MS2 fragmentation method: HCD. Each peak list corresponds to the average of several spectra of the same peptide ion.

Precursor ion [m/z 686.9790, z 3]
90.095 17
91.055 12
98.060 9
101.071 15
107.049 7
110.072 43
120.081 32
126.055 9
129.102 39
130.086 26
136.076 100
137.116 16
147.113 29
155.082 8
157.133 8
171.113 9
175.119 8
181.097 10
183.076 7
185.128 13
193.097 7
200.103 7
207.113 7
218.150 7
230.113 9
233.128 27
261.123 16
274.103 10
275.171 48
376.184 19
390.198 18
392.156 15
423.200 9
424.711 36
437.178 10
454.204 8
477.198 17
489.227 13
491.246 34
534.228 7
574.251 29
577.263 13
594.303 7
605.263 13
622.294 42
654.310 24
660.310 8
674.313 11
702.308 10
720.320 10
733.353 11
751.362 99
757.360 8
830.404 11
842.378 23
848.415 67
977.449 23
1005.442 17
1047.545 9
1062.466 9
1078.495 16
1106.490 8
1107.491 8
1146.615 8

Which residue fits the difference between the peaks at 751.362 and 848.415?
The observed gap, 97.053, agrees with the residue mass of proline (P), 97.053.

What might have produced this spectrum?
AQGNM(+57.02)PAYGYTPPYTDGAK, very strong

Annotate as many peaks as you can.
101.07 Q immonium
129.10 y1-18
130.09 y1-17
136.08 Y immonium
147.11 y1
183.08 b2-17
200.10 b2
218.15 y2
233.13 int PY-28
261.12 int PY
274.10 int TDG
275.17 y3
376.18 y7^2
390.20 y4
424.71 y8^2
477.20 int PYTD
491.25 y5
574.25 int PPYTD
605.26 int PYTDGA
654.31 y6
733.35 y7-18
751.36 y7
830.40 y8-18
848.42 y8

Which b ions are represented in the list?
b2.